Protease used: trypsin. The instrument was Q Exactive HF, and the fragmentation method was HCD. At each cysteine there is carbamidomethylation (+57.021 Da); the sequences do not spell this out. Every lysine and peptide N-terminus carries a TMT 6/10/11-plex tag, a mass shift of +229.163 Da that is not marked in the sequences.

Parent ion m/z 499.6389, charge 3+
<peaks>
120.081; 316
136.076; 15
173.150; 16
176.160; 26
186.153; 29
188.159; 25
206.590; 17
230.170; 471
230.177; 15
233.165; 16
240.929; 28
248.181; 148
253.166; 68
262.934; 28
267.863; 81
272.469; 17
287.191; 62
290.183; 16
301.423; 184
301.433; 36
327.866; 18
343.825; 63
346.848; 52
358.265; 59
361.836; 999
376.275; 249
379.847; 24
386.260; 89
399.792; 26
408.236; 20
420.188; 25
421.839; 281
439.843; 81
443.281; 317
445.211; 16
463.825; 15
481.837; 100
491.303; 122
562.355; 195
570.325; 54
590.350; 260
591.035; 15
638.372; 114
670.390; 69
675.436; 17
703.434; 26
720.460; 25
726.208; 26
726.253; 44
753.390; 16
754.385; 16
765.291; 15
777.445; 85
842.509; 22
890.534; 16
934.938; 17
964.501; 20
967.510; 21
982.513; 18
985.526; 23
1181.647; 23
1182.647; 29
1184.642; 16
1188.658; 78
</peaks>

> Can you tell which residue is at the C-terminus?
Lysine (K).

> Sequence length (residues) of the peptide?
9 residues long.

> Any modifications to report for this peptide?
No.

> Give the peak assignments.
376.275 -> y1 +K, 491.303 -> y2 +D, 638.372 -> y3 +F, 287.191 -> b1 +G, 386.260 -> b2 +V, 443.281 -> b3 +G, 590.350 -> b4 +F, 703.434 -> b5 +I, 777.445 -> y4-NH3, 890.534 -> y5-NH3, 842.509 -> b6-NH3, 358.265 -> a2, 562.355 -> a4, 675.436 -> a5, 120.081 -> immonium F, 230.170 -> tag ion

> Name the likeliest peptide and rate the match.
#1 GVGFIRFDK: 99%

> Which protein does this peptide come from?
ELAV-like protein 4 (Elavl4, Q61701), residues 179 to 187 (not unique: other genes encoding it, 2).

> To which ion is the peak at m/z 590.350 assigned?
Peak m/z 590.350 -> b4: the first 4 residues (GVGF), charge 1+.

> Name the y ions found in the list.
y1, y2 and y3.